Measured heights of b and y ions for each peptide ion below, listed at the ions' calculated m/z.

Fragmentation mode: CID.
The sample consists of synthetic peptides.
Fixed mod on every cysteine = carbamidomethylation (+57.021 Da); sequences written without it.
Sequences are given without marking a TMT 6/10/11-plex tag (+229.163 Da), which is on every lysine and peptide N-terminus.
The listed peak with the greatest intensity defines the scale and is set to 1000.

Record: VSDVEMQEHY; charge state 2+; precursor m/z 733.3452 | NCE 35
319.140 | 150 "y2"
329.239 | 30 "b1"
448.183 | 30 "y3"
525.714 | 20 "y8++"
531.298 | 270 "b3"
569.229 | 10 "y9++"
576.241 | 20 "y4"
630.366 | 80 "b4"
642.808 | 1000 "b9++"
707.282 | 100 "y5"
759.409 | 260 "b5"
836.324 | 20 "y6"
890.449 | 150 "b6"
935.393 | 160 "y7"
1018.508 | 240 "b7"
1050.420 | 10 "y8"
1137.452 | 50 "y9"
1147.550 | 690 "b8"

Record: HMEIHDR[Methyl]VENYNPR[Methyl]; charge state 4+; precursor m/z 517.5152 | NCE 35
189.135 | 30 "y1"
249.638 | 10 "b2++"
286.187 | 260 "y2"
314.160 | 150 "b3++"
339.172 | 30 "y5++"
359.193 | 10 "y8+++"
367.229 | 150 "b1"
370.702 | 40 "b4++"
388.204 | 20 "b7+++"
397.535 | 20 "y9+++"
400.230 | 80 "y3"
421.227 | 20 "b8+++"
439.231 | 70 "b5++"
443.222 | 620 "y10+++"
453.227 | 20 "y7++"
464.241 | 90 "b9+++"
480.916 | 560 "y11+++"
496.745 | 1000 "b6++"
498.270 | 160 "b2"
502.256 | 400 "b10+++"
538.286 | 60 "y8++"
556.610 | 60 "b11+++"
563.294 | 50 "y4"
567.611 | 150 "y13+++"
581.803 | 10 "b7++"
594.625 | 120 "b12+++"
595.799 | 390 "y9++"
627.312 | 380 "b3"
631.337 | 40 "b8++"
664.329 | 360 "y10++"
677.337 | 40 "y5"
695.859 | 30 "b9++"
720.871 | 220 "y11++"
740.396 | 130 "b4"
752.880 | 70 "b10++"
785.392 | 70 "y12++"
806.379 | 10 "y6"
834.412 | 30 "b11++"
850.912 | 20 "y13++"
891.433 | 20 "b12++"
905.448 | 10 "y7"

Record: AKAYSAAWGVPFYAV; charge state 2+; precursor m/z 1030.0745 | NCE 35
352.187 | 20 "y3"
499.255 | 20 "y4"
561.340 | 90 "b7++"
596.308 | 410 "y5"
654.379 | 50 "b8++"
658.465 | 20 "b2"
682.890 | 420 "b9++"
695.376 | 40 "y6"
729.502 | 100 "b3"
732.424 | 930 "b10++"
752.398 | 30 "y7"
780.951 | 40 "b11++"
854.485 | 250 "b12++"
892.566 | 50 "b4"
936.016 | 310 "b13++"
938.477 | 100 "y8"
971.535 | 220 "b14++"
979.598 | 80 "b5"
1009.514 | 20 "y9"
1050.635 | 30 "b6"
1121.672 | 120 "b7"
1307.751 | 130 "b8"
1364.773 | 70 "b9"
1463.841 | 1000 "b10"